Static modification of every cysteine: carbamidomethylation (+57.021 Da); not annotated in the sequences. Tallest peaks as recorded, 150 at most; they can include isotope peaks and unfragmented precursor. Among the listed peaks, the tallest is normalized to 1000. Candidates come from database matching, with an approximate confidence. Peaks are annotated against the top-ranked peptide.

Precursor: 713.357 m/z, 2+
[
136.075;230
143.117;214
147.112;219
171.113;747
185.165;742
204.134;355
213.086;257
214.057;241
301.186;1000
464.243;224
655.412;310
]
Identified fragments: 147.112 [y1] | 204.134 [y2] | 301.186 [y3] | 464.243 [y4] | 185.165 [a2] | 213.086 [internal PD] | 136.075 [immonium Y]
Suggested sequence: VLPDFNEFYPGK
Est. probability: 90%
Modified residues: none
Molecular formula: C69H96N14O19
Neutral mass: 1424.699 Da
Order taken from the database: V1-F8

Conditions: organism=Microbacterium sp. LEw-1055. The sample: strain: Viu22. Proteolysis: trypsin. Note that the instrument was Q Exactive HF.